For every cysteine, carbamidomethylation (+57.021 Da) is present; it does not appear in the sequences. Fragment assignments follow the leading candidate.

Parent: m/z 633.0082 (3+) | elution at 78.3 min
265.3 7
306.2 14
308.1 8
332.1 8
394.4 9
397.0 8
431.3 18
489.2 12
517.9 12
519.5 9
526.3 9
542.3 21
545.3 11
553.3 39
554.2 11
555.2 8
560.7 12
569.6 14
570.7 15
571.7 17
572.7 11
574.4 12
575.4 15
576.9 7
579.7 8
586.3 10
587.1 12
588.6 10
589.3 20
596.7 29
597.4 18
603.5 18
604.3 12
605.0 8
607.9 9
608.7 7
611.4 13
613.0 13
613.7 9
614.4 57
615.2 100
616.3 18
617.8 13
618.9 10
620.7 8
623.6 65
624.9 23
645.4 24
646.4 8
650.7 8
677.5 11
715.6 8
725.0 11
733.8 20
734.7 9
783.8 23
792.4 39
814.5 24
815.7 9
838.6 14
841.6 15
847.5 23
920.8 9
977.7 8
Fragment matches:
* 332.1 = y_3 +QGK
* 431.3 = y_4 +V
* 645.4 = y_6 +DV
* 792.4 = y_7 +F
* 397.0 = y_7 2+
* 542.3 = y_10 2+ +YGA
* 841.6 = y_16 2+
* 715.6 = b_7
* 814.5 = b_8 +V
* 517.9 = b_10 2+ +YG
* 553.3 = b_11 2+ +A
* 847.5 = b_16 2+
* 646.4 = y_6 iso1
* 815.7 = b_8 iso1
Ranking:
1. KSVAESIVYGAFDVVQGK [firm, 99%]
Calculated mass: 1895.9993 Da | Precursor mass error: +1.8 ppm | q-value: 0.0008

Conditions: The protease here was trypsin. Spectra from LTQ Orbitrap Elite. Fragment masses are of low resolution, good to about 0.5 m/z.